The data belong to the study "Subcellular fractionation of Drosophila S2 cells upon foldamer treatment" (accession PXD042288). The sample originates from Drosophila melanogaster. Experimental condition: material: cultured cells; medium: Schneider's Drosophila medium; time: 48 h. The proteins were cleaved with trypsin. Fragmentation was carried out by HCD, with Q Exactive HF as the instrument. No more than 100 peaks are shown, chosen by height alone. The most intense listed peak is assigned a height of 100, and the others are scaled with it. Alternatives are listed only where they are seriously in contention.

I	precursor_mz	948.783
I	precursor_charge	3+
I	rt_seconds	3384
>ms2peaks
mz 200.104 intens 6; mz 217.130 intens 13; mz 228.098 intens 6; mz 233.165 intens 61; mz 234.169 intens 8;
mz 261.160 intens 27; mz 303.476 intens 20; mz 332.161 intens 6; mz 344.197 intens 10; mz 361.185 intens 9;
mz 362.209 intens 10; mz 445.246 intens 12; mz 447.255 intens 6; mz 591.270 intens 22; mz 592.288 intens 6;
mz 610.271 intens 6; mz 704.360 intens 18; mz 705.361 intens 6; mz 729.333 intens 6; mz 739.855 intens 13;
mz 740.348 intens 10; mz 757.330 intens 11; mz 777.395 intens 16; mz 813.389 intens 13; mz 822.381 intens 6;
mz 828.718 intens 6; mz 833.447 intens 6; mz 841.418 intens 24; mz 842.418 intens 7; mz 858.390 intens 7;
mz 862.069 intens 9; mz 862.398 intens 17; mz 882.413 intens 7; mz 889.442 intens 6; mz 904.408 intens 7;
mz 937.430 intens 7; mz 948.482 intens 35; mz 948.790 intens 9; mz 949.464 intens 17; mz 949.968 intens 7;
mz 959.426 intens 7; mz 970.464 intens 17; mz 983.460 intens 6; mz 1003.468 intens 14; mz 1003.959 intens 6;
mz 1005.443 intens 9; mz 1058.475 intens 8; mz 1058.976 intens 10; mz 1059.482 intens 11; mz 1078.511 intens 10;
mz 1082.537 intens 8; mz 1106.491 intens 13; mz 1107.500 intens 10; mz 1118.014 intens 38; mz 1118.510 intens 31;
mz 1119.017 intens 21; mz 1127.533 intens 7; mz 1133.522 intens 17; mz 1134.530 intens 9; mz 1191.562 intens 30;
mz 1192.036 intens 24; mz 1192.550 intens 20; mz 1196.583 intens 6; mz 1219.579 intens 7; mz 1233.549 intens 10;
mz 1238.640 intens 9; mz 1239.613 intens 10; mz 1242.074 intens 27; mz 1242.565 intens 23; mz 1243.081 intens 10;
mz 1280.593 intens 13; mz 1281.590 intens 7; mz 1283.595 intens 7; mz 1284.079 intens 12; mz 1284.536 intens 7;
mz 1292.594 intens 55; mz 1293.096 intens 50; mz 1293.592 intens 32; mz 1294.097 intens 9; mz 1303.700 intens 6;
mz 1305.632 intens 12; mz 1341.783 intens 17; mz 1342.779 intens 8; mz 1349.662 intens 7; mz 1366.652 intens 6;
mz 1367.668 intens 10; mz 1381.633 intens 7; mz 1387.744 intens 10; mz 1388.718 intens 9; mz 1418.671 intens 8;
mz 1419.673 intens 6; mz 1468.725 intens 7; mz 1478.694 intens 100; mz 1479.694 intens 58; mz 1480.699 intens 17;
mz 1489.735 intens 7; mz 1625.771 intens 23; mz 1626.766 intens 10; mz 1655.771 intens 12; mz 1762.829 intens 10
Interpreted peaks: 361.19 -> y3 +GER; 591.27 -> y5 +TE; 704.36 -> y6 +L; 841.42 -> y7 +H; 970.46 -> y8 +E; 1133.52 -> y9 +Y; 1280.59 -> y10 +F; 1381.63 -> y11 +T; 1478.69 -> y12 +P; 739.86 -> y12++; 1625.77 -> y13 +F; 813.39 -> y13++; 1762.83 -> y14 +H; 1003.47 -> y16++ +NE; 1118.01 -> y18++ +TQ; 1191.56 -> y19++ +F; 1242.07 -> y20++ +T; 1292.59 -> y21++ +T; 862.07 -> y21+++; 261.16 -> b2 +FL; 362.21 -> b3 +T; 1082.54 -> b9; 1219.58 -> b10 +H; 1366.65 -> b11 +F; 1127.53 -> b18++; 937.43 -> y15-H2O++; 1058.48 -> y17-H2O++; 1233.55 -> y20-NH3++; 1283.60 -> y21-H2O++; 1284.08 -> y21-NH3++; 344.20 -> b3-H2O; 445.25 -> b4-H2O; 233.17 -> a2; 948.79 -> parent+++; 234.17 -> a2 isotope; 705.36 -> y6 isotope; 842.42 -> y7 isotope; 862.40 -> y21+++ isotope; 1058.98 -> y17-H2O++ isotope; 1059.48 -> y17-H2O++ 2nd isotope; 1118.51 -> y18++ isotope; 1119.02 -> y18++ 2nd isotope; 1134.53 -> y9 isotope; 1281.59 -> y10 isotope; 1293.10 -> y21++ isotope; 1293.59 -> y21++ 2nd isotope; 1294.10 -> y21++ 3rd isotope; 1479.69 -> y12 isotope; 1480.70 -> y12 2nd isotope; 1626.77 -> y13 isotope
Match: FLTTFTQNEHFPTFYEHLTEGER, 99%
Backbone bonds with an ion: 16 of 22
Protein: Importin-9 (Ipo9, Q9VGP4)
Residues: 986-1008
Taxon: Drosophila melanogaster
Order not fixed by the main ion series: F1-L2, T6-Q7, N8-E9, T19-E20, G21-R23